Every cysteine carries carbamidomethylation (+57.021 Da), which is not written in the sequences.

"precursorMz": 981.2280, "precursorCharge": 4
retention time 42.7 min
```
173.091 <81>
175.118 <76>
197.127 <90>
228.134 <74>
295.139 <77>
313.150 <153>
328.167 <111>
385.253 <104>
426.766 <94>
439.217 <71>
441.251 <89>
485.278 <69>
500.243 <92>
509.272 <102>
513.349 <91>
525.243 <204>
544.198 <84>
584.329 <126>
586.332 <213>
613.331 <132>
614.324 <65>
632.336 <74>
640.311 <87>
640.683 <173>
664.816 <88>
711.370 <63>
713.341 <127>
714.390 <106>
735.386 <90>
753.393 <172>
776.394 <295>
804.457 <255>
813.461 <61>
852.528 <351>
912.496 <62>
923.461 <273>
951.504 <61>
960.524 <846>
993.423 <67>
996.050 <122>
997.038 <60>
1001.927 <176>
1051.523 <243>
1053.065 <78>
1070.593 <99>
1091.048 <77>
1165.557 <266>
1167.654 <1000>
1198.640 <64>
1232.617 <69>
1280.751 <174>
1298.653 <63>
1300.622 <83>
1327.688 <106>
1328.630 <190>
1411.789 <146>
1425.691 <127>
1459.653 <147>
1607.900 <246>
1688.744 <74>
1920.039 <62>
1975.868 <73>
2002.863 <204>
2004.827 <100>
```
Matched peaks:
175.118 y1+
197.127 internal PV
313.150 internal PGGT
328.167 internal PVM
385.253 y3+
426.766 y7++
441.251 internal PVML
500.243 b4+
509.272 internal PGGTPV
513.349 y4+
584.329 y10++
613.331 b5+
640.683 y18+++
664.816 b10++
776.394 b6+
804.457 y14++
852.528 y7+
923.461 b7+
951.504 y18-H2O++
960.524 y18++
993.423 b16-NH3++
996.050 y19++
1001.927 b16++
1051.523 b8+
1053.065 y20++
1070.593 y9+
1165.557 b9+
1167.654 y10+
1280.751 y11+
1300.622 a10+
1328.630 b10+
1411.789 y12+
1459.653 b11+
1607.900 y14+
1688.744 b13+
1920.039 y18+
2002.863 b16+
Leading candidate: VREDLYFQNYMNDENAPGGTPVMLPSMPIEKPLR
Estimated confidence: 0.99
Formula: C173H269N45O53S3; Calculated monoisotopic mass: 3920.8900 Da; Bond coverage: 21 of 33; Measured neutral mass: 3920.883 Da

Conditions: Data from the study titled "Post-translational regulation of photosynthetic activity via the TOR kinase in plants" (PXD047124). The analysed material came from Nicotiana benthamiana. Sample conditions: material: leaf; treatment: AZD-8055 (TOR inhibitor); dose: 10 µM. The digestion used trypsin. Fragmentation was carried out by HCD, with Q Exactive as the instrument.